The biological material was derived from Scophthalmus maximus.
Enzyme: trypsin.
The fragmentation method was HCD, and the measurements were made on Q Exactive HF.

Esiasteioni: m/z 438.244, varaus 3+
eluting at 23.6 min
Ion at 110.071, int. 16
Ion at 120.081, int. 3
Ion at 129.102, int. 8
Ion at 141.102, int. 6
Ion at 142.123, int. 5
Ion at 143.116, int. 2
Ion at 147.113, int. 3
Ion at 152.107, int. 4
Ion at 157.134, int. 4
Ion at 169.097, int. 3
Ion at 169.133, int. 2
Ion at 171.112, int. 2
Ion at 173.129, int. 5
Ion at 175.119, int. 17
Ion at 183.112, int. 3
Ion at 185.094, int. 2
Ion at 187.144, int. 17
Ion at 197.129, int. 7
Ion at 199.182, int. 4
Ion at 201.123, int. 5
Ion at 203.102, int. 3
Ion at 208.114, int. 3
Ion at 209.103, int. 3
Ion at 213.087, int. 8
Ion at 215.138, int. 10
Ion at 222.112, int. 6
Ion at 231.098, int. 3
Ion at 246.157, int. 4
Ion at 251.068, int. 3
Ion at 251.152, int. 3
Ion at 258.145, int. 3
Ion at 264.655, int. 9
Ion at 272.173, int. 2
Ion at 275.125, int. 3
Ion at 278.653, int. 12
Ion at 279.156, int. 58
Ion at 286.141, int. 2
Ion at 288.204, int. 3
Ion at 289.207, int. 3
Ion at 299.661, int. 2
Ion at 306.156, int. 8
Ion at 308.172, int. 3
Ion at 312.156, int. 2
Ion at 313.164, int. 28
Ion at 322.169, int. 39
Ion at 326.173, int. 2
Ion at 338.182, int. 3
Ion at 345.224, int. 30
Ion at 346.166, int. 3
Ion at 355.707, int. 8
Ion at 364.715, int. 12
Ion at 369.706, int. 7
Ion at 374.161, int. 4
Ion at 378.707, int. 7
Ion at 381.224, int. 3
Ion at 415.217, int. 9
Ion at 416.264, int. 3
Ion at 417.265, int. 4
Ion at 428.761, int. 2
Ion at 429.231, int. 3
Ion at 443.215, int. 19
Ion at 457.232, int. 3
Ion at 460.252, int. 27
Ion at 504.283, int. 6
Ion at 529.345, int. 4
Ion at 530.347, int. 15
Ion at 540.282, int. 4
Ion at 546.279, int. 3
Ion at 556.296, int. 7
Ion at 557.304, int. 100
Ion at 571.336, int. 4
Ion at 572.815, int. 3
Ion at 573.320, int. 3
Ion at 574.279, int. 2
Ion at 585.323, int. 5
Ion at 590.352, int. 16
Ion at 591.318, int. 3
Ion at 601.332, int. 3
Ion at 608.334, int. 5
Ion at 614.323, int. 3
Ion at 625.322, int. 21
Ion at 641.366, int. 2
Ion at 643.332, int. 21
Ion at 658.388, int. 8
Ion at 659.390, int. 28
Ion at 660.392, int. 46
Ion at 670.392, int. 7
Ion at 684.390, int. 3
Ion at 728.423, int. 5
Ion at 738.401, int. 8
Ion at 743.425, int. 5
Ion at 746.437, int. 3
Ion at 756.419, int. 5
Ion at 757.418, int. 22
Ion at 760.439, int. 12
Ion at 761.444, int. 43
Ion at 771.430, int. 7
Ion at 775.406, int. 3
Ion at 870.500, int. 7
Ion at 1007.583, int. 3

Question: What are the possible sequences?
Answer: PAHHLSLPDVAR
ID confidence: almost certain

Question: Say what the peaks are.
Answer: 110.071 -> immonium H, 141.102 -> a2, 143.116 -> int(VA-CO), 169.097 -> b2, 171.112 -> int(VA), 173.129 -> int(LS-CO), 175.119 -> y1, 183.112 -> int(LS-H2O), 185.094 -> int(PD-CO), 201.123 -> int(LS), 209.103 -> int(AH), 213.087 -> int(PD), 222.112 -> b4++, 246.157 -> y2, 251.152 -> int(HL), 275.125 -> int(HH), 278.653 -> b5++, 279.156 -> y5++, 286.141 -> int(DVA), 306.156 -> b3, 312.156 -> int(PDV), 313.164 -> b6-H2O++, 322.169 -> b6++, 326.173 -> int(LPD), 338.182 -> int(HLS), 345.224 -> y3, 369.706 -> b7-H2O++, 378.707 -> b7++, 415.217 -> a4, 443.215 -> b4, 460.252 -> y4, 504.283 -> y9++, 540.282 -> y5-NH3, 556.296 -> b5, 557.304 -> y5, 572.815 -> y10++, 573.320 -> y10++ iso1, 608.334 -> y11++, 625.322 -> b6-H2O, 643.332 -> b6, 670.392 -> y6, 728.423 -> a7, 738.401 -> b7-H2O, 756.419 -> b7, 757.418 -> y7, 870.500 -> y8

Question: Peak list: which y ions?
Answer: y1, y2, y3, y4, y5, y6, y7, y8, y9, y10 and y11.

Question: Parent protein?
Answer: Dolichyl-diphosphooligosaccharide--protein glycosyltransferase subunit 2 (F2P81_013115, A0A6A4SPZ3), residues 1196 to 1207; it is shared, with other genes numbering 2.

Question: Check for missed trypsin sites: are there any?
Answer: No site was missed.

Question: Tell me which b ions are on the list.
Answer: b2, b3, b4, b5, b6 and b7.